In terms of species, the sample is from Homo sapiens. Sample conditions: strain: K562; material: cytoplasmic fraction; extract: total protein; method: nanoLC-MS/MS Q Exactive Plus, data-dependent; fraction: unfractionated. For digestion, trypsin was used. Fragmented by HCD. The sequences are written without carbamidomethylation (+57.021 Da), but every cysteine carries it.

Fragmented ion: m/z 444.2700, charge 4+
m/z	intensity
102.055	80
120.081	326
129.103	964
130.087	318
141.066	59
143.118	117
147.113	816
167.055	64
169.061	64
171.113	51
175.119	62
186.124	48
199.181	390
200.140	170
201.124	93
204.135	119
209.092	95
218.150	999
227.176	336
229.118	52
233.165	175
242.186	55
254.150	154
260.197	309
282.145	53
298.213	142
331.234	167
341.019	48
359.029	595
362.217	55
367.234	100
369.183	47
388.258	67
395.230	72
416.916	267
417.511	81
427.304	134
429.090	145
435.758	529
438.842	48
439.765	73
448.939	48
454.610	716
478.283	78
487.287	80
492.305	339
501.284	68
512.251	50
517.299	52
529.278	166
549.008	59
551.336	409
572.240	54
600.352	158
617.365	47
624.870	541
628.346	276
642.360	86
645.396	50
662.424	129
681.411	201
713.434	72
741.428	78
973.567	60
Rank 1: EGIILFKEKAKEALGK
Assignment confidence: strong
PTMs: none
Formula: C82H140N20O23
Theoretical neutral mass: 1773.0400 Da
Protein's organism: Homo sapiens
Marked peaks: 102.06 -> a1 | 120.08 -> Imm-F | 129.10 -> y1-H2O | 130.09 -> y1-NH3 | 147.11 -> y1 | 169.06 -> b2-H2O | 186.12 -> y2-H2O | 204.14 -> y2 | 282.15 -> b3-H2O | 388.26 -> y4 | 395.23 -> b4-H2O | 416.92 -> y11³⁺ | 439.77 -> precursor-H2O⁴⁺ | 454.61 -> y12³⁺ | 478.28 -> y9-H2O²⁺ | 487.29 -> y9²⁺ | 492.31 -> y13³⁺ | 517.30 -> y5 | 549.01 -> y15³⁺ | 551.34 -> y10²⁺ | 624.87 -> y11²⁺ | 645.40 -> y6 | 681.41 -> y12²⁺ | 973.57 -> y9